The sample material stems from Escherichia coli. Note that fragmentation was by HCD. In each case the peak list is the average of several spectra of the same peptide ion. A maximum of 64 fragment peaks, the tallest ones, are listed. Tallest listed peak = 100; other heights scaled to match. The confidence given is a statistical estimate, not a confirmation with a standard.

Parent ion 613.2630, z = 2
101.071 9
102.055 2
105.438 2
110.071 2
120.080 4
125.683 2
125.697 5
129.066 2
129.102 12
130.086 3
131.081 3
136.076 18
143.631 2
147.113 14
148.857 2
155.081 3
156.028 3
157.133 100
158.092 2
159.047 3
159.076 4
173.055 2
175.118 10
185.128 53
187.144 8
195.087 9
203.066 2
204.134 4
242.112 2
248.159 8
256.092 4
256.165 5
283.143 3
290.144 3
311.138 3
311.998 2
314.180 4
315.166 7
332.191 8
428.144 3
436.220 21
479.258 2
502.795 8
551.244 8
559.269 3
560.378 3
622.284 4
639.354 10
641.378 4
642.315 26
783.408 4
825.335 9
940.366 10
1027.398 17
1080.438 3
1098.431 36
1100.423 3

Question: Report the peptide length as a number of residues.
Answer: The peptide is 12 residues long.

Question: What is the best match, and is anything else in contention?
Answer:
1. AIASDC[Carbamyl]ADGMTK - almost certain

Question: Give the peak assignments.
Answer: 147.113 = y1, 248.159 = y2, 436.220 = y4, 551.244 = y5, 622.284 = y6, 185.128 = b2, 256.165 = b3, 129.102 = y1-H2O, 130.086 = y1-NH3, 157.133 = a2, 131.081 = internal-AS-CO, 159.076 = internal-AS, 173.055 = internal-DG, 203.066 = internal-SD

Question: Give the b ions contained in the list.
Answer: b2 and b3.

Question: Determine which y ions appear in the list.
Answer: y1, y2, y4, y5 and y6.

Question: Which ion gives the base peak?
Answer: The identity of the m/z 157.133 peak is a2: the first 2 residues (AI), charge 1+, minus CO.

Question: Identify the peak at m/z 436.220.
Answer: The signal at m/z 436.220 is annotated y4: the last 4 residues (GMTK), charge 1+.